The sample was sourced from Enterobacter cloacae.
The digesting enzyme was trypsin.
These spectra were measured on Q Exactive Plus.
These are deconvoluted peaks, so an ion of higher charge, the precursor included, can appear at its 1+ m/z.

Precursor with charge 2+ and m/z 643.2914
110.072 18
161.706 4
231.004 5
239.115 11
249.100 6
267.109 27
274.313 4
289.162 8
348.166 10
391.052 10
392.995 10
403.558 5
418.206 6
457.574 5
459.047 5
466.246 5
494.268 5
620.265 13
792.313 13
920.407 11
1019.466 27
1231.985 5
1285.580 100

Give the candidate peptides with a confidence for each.
HEVKGDSDENR
Conf.: 99%
Alternative assignments: none

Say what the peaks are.
imm H = 110.072 | a2 = 239.115 | b2-H2O = 249.100 | b2 = 267.109 | y2 = 289.162 | b3-H2O = 348.166 | y3 = 418.206 | b4 = 494.268 | y5 = 620.265 | y7 = 792.313 | y8 = 920.407 | y9 = 1019.466 | precursor = 1285.580

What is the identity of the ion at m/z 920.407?
The peak at m/z 920.407 is the ion y8, which here means the last 8 residues (KGDSDENR), charge 1+.

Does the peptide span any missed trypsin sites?
Missed sites: 1, after K4.

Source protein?
Fructose-1,6-bisphosphatase (glpX, A0A7H8UBF7), residues 236 to 246; number of other genes with the same peptide: 1.

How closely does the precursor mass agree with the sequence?
Calculated m/z 643.2920 implies an error of -0.9 ppm.